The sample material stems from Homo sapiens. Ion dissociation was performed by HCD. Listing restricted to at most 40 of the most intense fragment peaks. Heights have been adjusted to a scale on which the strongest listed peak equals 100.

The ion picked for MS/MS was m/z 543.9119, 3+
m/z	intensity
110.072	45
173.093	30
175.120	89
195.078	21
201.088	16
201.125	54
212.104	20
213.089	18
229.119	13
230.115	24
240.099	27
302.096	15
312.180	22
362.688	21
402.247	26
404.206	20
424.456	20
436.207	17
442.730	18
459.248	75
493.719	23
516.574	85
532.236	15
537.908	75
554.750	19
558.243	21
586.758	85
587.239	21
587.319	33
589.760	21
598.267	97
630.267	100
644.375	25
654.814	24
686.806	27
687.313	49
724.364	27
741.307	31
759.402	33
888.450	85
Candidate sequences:
#1 QELSGEDM(+15.99)HQFHR (99%)
Mods: oxidation on M8
Theoretical neutral mass: 1628.7002 Da
Error: +8.4 ppm
Matched intensity: 62%
Observed mass: 1628.714 Da
Residues the ladder does not order: Q1-E2, H9-Q10
Peak annotations: Imm-H = 110.072 | y(1) = 175.120 | int. LS = 201.125 | a(2) = 230.115 | b(2)-18 = 240.099 | y(2) = 312.180 | y(5)(2+) = 362.688 | y(6)-64(2+) = 404.206 | y(6)(2+) = 436.207 | y(3) = 459.248 | y(7)(2+) = 493.719 | precursor-18(3+) = 537.908 | y(9)-64(2+) = 554.750 | y(8)(2+) = 558.243 | y(9)(2+) = 586.758 | y(10)-64(2+) = 598.267 | y(10)(2+) = 630.267 | y(11)-64(2+) = 654.814 | y(11)(2+) = 686.806 | y(5) = 724.364 | b(7)-18 = 741.307